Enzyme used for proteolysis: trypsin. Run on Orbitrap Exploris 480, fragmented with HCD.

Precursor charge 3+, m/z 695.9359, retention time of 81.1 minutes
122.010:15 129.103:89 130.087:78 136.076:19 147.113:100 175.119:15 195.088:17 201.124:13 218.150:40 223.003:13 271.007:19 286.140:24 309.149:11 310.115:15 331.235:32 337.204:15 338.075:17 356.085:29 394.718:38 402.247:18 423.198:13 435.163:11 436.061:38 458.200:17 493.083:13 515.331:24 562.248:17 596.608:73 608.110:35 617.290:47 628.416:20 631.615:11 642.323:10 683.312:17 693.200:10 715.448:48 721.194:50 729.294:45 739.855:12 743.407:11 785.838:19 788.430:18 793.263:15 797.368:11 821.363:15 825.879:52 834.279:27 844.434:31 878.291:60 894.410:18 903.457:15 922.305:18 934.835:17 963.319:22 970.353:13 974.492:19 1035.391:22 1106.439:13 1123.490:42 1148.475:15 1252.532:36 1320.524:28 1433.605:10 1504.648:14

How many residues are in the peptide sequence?
18 residues in total.

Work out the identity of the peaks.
{"147.113": "y1", "129.103": "y1-H2O", "130.087": "y1-NH3", "596.608": "y16^3", "878.291": "b15^2", "825.879": "y15^2", "721.194": "b6", "1123.490": "y10", "218.150": "y2", "436.061": "b3", "394.718": "y7^2", "1252.532": "y11", "608.110": "b5", "331.235": "y3", "834.279": "b7", "286.140": "GDL internal", "963.319": "b8", "974.492": "y9", "271.007": "a2", "894.410": "y16^2", "788.430": "y7", "562.248": "y10^2", "458.200": "ADDR internal", "934.835": "b16^2", "195.088": "HG internal", "683.312": "y12^2", "903.457": "y8", "122.010": "a1", "310.115": "HGD internal", "337.204": "y6^2", "493.083": "b4", "970.353": "b17^2", "423.198": "HGDL internal", "201.124": "y2-NH3", "739.855": "y13^2", "797.368": "y14^2", "693.200": "a6"}

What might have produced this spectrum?
C(mmts)C(mmts)HGDLLEC(mmts)ADDRADLAK [99%]